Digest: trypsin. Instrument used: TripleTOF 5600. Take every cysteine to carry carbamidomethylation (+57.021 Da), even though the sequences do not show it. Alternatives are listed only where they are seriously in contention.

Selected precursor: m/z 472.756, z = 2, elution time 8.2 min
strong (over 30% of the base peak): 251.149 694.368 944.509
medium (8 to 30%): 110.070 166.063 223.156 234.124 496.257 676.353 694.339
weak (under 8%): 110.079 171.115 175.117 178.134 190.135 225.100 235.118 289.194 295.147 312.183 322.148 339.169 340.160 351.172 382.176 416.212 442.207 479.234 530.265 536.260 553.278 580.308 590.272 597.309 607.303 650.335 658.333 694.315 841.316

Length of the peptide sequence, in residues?
It contains 8 residues.

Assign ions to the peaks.
Imm-H at 110.070, y(1) at 175.117, a(2) at 223.156, internal SH at 225.100, internal HP at 235.118, b(2) at 251.149, y(2)-NH3 at 295.147, y(2) at 312.183, internal PSH at 322.148, y(6)-NH3^2 at 339.169, y(3)-NH3 at 382.176, y(7)^2 at 416.212, y(4)-NH3 at 479.234, y(4) at 496.257, y(5) at 597.309, y(6)-H2O at 676.353, y(6) at 694.368, precursor at 944.509

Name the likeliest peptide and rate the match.
LHPTPSHR - 99%

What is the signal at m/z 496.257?
The peak at m/z 496.257 comes from y(4), that is, the last 4 residues (PSHR), charge 1+.

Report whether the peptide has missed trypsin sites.
No missed cleavages.

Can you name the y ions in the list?
y1, y2, y4, y5, y6 and y7.

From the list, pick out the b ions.
b2.